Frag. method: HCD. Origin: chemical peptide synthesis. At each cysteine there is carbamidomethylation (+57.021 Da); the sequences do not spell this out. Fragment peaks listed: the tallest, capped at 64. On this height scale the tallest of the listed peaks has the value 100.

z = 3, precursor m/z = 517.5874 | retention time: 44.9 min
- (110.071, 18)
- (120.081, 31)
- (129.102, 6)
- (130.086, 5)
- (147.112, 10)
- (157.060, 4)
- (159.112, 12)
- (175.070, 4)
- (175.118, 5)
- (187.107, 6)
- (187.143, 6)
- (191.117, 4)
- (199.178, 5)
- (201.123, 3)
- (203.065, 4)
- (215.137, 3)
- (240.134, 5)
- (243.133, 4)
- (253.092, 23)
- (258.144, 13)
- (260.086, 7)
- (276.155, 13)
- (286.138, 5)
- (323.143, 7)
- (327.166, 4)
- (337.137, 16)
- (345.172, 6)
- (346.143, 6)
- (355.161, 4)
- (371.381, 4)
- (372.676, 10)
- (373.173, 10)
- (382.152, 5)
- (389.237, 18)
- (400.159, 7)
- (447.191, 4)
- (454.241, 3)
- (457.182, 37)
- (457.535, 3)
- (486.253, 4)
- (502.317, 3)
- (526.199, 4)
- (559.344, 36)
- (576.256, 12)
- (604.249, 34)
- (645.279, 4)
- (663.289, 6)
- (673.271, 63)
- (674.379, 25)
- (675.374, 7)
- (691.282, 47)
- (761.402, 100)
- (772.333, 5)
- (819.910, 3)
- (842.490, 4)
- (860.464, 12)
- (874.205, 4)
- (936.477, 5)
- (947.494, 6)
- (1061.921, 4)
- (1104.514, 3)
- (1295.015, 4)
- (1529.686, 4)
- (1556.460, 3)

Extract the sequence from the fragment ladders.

Neutral mass 1549.740 Da (precursor m/z 517.5874, 3+).

y series, C-terminal end first, starting from the mass of water plus a proton (19.018):
y1 147.112: +128.094 = K
y2 276.155: +129.043 = E
y3 389.237: +113.082 = L/I
y4 502.317: +113.080 = L/I
y5 559.344: +57.027 = G
y6 674.379: +115.035 = D
y7 761.402: +87.023 = S
y8 860.464: +99.062 = V
y9 947.494: +87.030 = S
Intact peptide (MH+) less the final y ion: 603.25 = a stretch that the mass alone does not identify

b-ion ladder, read starting at the N-terminus, from a single proton (1.007):
b2 253.092: +252.085 = a gap (could be D + H, in either order)
b3 400.159: +147.067 = F
b4 457.182: +57.023 = G
b5 604.249: +147.067 = F
b6 691.282: +87.033 = S

Partial sequence: [252.085 Da]FGFSVSDGLLEK. L stands for leucine or isoleucine, which have the same mass.

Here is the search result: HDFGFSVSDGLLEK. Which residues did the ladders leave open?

HD accounts for the 252.085 gap (calc. 252.086).
Calculated mass 1549.741 Da; observed 1549.740 Da.

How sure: 99%
Peak identities: 147.112 (y1) | 276.155 (y2) | 389.237 (y3) | 502.317 (y4) | 559.344 (y5) | 674.379 (y6) | 761.402 (y7) | 860.464 (y8) | 947.494 (y9) | 253.092 (b2) | 400.159 (b3) | 457.182 (b4) | 604.249 (b5) | 691.282 (b6) | 346.143 (b6^2+) | 129.102 (y1-18) | 130.086 (y1-17) | 258.144 (y2-18) | 382.152 (b3-18) | 673.271 (b6-18) | 337.137 (b6-18^2+) | 772.333 (b7-18) | 576.256 (a5) | 663.289 (a6) | 159.112 (SV-28 internal) | 175.070 (SD-28 internal) | 187.107 (SV internal) | 203.065 (SD internal) | 215.137 (LE-28 internal) | 243.133 (LE internal) | 260.086 (SDG internal) | 286.138 (DGL internal) | 373.173 (SDGL internal) | 110.071 (imm(H)) | 120.081 (imm(F))